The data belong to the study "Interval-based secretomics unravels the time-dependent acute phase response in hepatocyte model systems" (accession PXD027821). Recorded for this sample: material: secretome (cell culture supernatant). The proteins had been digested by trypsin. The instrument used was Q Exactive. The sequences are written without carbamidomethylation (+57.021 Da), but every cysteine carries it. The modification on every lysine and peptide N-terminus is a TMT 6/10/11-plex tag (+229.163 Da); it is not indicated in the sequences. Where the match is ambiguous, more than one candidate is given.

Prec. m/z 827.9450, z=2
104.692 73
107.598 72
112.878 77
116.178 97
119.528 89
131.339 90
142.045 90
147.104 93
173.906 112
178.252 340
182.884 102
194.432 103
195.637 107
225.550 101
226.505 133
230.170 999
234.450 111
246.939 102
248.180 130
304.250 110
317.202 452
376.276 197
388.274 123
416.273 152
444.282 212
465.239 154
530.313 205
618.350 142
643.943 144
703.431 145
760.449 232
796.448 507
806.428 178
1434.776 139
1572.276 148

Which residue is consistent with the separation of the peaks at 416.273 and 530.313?
A residue mass of 114.043, that of asparagine (N), matches the observed gap of 114.040.

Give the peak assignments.
ion	m/z
whole tag	230.170
b1	317.202
y1	376.276
a2	388.274
b2	416.273
b3	530.313
y4	703.431

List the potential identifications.
SVNSSTM(ox)AQQK - very strong, 99%

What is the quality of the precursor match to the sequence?
Calculated m/z: 827.9454; error: -0.4 ppm.

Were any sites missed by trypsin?
No missed sites.

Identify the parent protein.
Isoform 2 of Septin-7 (SEPTIN7, Q16181-2), residues 14 to 24.

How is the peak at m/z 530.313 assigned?
The ion b3 gives the peak at m/z 530.313; it corresponds to the first 3 residues (SVN), charge 1+.